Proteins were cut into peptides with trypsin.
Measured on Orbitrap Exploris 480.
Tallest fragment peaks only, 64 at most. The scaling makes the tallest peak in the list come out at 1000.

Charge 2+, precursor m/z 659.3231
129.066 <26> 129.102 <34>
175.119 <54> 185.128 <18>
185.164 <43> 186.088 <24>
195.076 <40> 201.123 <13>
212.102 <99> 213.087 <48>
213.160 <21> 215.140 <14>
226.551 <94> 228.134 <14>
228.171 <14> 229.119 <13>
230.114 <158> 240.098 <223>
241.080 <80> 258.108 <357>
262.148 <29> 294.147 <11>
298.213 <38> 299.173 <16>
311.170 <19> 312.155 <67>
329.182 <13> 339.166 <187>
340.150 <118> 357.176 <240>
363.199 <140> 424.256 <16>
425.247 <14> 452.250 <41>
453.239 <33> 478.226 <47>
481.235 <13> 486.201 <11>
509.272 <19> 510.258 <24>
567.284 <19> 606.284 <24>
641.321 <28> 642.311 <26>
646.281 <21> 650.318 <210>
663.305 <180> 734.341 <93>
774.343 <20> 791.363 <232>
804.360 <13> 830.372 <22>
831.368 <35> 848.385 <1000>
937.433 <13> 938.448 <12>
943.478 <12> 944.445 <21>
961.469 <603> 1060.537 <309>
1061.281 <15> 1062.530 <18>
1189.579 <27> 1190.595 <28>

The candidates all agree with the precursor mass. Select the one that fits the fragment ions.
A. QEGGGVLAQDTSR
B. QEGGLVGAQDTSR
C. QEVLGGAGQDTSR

Final answer: C, QEVLGGAGQDTSR. b and y ions with a match: 10 for A, 11 for B and 15 for C.

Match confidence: confident, 99%
Annotation: GA internal 129.066, y1 175.119, VL-28 internal 185.164, GQ internal 186.088, EV-28 internal 201.123, VL internal 213.160, LGG internal 228.134, EV internal 229.119, a2 230.114, b2-18 240.098, b2-17 241.080, b2 258.108, y2 262.148, LGGA internal 299.173, a3 329.182, b3-18 339.166, b3-17 340.150, b3 357.176, y3 363.199, b4-18 452.250, y4 478.226, y10^2 481.235, b5-18 509.272, b5-17 510.258, y5 606.284, y6-17 646.281, precursor-18^2 650.318, y6 663.305, y7 734.341, y8-17 774.343, y8 791.363, y9-18 830.372, y9 848.385, b10-18 937.433, y10-17 944.445, y10 961.469, y11 1060.537, y12 1189.579